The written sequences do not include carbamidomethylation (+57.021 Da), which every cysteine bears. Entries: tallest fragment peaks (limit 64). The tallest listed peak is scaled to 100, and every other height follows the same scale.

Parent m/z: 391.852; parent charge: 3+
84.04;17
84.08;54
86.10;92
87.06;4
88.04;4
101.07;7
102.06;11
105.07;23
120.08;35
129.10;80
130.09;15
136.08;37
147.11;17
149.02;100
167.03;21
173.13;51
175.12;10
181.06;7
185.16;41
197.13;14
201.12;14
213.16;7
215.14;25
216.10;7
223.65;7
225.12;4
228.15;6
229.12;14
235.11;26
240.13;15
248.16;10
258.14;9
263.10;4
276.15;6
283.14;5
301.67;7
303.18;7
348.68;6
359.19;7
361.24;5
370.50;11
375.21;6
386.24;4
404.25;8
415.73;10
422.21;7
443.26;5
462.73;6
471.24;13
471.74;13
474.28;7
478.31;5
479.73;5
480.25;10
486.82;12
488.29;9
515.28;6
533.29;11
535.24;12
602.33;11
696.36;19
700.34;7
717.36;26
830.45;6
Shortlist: {"SQDFYEKEK": "very high, 99%"}
Calculated monoisotopic mass: 1172.5350 Da; Matched intensity: 35%; Bonds covered: 7 of 8; Protein match: NADH dehydrogenase [ubiquinone] 1 alpha subcomplex assembly factor 2 (NDUFAF2, Q8N183); Protein's organism: Homo sapiens
Fragment ions: y1 (147.11), y2 (276.15), y3 (404.25), y4 (533.29), y5 (696.36), y5++ (348.68), y6++ (422.21), y7++ (479.73), b2 (216.10), y1-H2O (129.10), y1-NH3 (130.09), y2-H2O (258.14), y3-H2O (386.24), y4-H2O (515.28), y8-NH3++ (535.24), imm E-H2O (84.04), imm K-NH3 (84.08), imm D (88.04), imm Q (101.07), imm E (102.06), imm F (120.08), imm Y (136.08)
Probable co-eluting peptide: LVEIDNGKQR, charge 3, m/z 391.22; its peaks: y1 (175.12), b2 (213.16), y2 (303.18), y4 (488.29), y5 (602.33), y6 (717.36), y7 (830.45)

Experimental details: The study covers Homo sapiens and Mus musculus. Digested with trypsin. Mass spectrometer: Q Exactive.